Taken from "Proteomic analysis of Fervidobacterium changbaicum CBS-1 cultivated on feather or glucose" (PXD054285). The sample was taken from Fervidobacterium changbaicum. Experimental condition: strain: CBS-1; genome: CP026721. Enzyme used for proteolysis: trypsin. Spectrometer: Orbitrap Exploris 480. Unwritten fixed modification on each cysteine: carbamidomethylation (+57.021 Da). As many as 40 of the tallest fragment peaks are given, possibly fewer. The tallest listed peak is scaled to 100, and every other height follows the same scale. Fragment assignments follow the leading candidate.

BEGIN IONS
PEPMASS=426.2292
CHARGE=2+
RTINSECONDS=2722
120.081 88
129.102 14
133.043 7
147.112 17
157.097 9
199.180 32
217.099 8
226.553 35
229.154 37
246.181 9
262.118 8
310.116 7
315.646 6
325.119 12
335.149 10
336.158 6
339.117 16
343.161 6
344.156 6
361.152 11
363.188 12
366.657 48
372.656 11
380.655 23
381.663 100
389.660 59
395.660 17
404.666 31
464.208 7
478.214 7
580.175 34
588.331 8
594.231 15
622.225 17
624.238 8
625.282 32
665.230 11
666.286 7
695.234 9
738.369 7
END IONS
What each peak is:
* 147.112 = y1
* 363.188 = y3
* 478.214 = y4
* 625.282 = y5
* 738.369 = y6
* 129.102 = y1-H2O
* 199.180 = a2
* 120.081 = imm(F)
Suggested sequence: LIFDSEK
Chance of being right: 0.99
Alternatives: n/a
Mods: none; Share of listed intensity explained: 26%; Bonds covered: 5 of 6; Observed mass: 850.444 Da